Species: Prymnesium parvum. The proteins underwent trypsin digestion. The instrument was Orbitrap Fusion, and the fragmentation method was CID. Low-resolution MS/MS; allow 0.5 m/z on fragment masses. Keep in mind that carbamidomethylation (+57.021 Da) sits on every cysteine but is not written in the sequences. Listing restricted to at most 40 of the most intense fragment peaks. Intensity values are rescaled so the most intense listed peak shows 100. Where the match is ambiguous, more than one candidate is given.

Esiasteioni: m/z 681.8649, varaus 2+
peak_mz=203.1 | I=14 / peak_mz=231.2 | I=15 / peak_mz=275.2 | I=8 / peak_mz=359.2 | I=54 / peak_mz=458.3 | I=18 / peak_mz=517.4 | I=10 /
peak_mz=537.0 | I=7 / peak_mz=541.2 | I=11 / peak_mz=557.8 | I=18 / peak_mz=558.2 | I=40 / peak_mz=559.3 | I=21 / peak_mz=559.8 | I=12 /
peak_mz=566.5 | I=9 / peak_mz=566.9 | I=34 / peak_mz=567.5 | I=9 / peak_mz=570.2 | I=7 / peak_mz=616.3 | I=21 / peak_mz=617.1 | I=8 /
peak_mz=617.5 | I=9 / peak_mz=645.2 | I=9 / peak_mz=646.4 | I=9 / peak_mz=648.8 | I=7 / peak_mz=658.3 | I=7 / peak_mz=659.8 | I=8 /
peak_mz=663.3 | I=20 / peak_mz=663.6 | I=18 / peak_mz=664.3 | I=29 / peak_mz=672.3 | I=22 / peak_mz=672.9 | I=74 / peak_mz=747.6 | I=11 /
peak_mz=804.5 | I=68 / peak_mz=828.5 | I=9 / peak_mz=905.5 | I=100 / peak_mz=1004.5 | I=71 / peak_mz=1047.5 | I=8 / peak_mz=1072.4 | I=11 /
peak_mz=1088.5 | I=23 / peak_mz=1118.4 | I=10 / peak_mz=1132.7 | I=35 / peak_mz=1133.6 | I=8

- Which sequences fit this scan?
  MVQVTGTELEKK 99%

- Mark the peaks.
  y8 (905.5), precursor-H2O++ (672.9), y9 (1004.5), y7 (804.5), b3 (359.2), y10 (1132.7), y10++ (566.9), b10 (1088.5), b6 (616.3), b5 (559.3), b4 (458.3), y10-H2O++ (557.8), b2 (231.2), a2 (203.1), y6 (747.6), b5-H2O (541.2), y4 (517.4), y5 (646.4), b8-H2O (828.5), y10 13C (1133.6), b6 13C (617.1), y2 (275.2)

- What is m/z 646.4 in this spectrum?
  Ion: y5. m/z: 646.4. Corresponds to the last 5 residues (ELEKK), charge 1+.